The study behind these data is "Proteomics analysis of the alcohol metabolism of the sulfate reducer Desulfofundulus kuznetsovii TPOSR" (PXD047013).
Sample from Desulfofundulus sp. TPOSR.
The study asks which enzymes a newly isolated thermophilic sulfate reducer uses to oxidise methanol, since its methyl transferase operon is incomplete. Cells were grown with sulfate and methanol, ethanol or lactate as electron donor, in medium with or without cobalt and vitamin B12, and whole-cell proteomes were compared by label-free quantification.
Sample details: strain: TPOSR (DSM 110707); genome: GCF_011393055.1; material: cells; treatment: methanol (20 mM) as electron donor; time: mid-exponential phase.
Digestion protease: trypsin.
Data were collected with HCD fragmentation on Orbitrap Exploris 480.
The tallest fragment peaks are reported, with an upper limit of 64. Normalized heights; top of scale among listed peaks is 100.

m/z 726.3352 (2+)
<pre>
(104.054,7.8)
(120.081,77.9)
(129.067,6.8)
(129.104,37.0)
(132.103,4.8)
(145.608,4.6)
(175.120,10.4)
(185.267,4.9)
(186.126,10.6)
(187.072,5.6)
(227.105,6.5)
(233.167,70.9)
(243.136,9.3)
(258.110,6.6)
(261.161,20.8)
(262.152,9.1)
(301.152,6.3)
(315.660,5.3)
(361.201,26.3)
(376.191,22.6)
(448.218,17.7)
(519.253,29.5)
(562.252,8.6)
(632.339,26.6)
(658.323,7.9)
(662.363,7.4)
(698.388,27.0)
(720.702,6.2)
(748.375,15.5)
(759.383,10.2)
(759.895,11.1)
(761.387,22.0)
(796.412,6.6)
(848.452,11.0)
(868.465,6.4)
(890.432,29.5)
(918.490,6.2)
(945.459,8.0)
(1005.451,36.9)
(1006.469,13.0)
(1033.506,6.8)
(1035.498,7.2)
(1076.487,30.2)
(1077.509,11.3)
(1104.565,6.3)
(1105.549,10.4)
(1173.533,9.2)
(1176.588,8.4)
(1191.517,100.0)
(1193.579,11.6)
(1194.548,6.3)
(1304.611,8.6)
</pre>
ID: FLDADEELAGESR
Match probability: 90%
Modified residues: none | Precursor error: -1.2 ppm | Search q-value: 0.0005 | Neutral mass: 1450.656 Da | Residues whose order the peaks leave open: G10-E11
Fragment assignments:
1191.517 y11
120.081 immonium F
233.167 a2
1005.451 y9
1076.487 y10
519.253 y5
890.432 y8
632.339 y6
376.191 b3
761.387 y7
261.161 b2
448.218 y4
175.120 y1
243.136 internal-EL
262.152 y2
1304.611 y12
562.252 b5
129.067 internal-AG
258.110 internal-AGE
187.072 internal-DA